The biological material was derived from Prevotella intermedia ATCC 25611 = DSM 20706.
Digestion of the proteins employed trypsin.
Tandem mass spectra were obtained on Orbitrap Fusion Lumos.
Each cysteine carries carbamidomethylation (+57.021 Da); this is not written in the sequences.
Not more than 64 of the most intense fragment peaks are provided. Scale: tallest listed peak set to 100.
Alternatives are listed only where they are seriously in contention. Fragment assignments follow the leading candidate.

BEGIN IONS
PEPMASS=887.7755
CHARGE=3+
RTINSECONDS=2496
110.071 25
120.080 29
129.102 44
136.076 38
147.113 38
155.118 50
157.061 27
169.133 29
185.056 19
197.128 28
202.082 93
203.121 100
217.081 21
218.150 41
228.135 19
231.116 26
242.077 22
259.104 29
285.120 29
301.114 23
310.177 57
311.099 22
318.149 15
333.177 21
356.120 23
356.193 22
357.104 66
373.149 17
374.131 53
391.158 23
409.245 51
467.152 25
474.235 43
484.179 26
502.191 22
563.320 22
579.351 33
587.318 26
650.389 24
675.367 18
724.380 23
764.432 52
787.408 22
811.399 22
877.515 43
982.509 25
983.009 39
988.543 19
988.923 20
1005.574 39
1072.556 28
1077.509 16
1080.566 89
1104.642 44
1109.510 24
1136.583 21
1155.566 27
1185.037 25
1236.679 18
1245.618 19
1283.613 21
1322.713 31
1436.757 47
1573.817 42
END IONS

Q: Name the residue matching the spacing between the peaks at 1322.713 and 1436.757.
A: The residue matching the gap of 114.044 is asparagine (N), residue mass 114.043.

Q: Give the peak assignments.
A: y1 147.11 | y2 310.18 | y3 409.25 | y5 579.35 | y6 650.39 | y7 764.43 | y8 877.52 | y9 1005.57 | y10 1104.64 | y12 1322.71 | y13 1436.76 | y14 1573.82 | y14++ 787.41 | y17++ 982.51 | y19++ 1080.57 | b2 202.08 | b3 259.10 | b4 374.13 | b5 502.19 | y1-H2O 129.10 | y9-NH3 988.54 | b2-NH3 185.06 | b3-NH3 242.08 | b4-H2O 356.12 | b4-NH3 357.10 | b5-H2O 484.18 | internal PV-CO 169.13 | internal PV 197.13 | internal MV-CO 203.12 | internal NI 228.14 | internal MV 231.12 | internal GDQ 301.11 | internal SMV 318.15 | internal QLN 356.19 | internal PVYN 474.24 | internal PVYNI 587.32 | internal PVYNIH 724.38 | immonium H 110.07 | immonium Y 136.08 | y17++ isotope 983.01

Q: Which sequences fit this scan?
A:
  SNGDQPVYNIHNSMVQLNAGIVYK (almost certain, 99%)

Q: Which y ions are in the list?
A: y1, y2, y3, y5, y6, y7, y8, y9, y10, y12, y13, y14, y17 and y19.

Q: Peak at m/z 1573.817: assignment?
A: The peak at m/z 1573.817 is y14: the last 14 residues (HNSMVQLNAGIVYK), charge 1+.